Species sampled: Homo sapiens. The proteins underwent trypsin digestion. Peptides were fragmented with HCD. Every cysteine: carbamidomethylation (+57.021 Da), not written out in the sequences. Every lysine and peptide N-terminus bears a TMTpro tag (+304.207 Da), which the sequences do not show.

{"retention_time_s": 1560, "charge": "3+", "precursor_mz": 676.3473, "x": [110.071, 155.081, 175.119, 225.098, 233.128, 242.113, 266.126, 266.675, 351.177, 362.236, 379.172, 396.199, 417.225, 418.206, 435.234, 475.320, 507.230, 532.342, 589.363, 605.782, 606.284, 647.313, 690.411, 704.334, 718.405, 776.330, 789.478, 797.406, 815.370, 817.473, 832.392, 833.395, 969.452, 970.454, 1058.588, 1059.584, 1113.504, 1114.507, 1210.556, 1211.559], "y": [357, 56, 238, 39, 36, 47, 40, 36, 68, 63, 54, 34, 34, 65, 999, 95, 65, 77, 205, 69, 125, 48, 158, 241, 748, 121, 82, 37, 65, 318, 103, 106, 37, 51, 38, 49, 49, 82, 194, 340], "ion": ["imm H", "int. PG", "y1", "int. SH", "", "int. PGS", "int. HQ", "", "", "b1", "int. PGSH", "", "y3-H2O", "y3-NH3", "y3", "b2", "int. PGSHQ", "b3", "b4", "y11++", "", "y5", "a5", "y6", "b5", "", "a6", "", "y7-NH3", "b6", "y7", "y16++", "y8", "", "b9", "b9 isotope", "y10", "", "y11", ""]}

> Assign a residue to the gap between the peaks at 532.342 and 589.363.
Measured gap 57.021 versus residue mass 57.021: a match to glycine (G).

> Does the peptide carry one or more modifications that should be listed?
No, there is none to report.

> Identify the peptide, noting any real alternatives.
1. GLGGEVPGSHQGPDPYR (0.99)

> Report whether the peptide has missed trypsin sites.
There are none.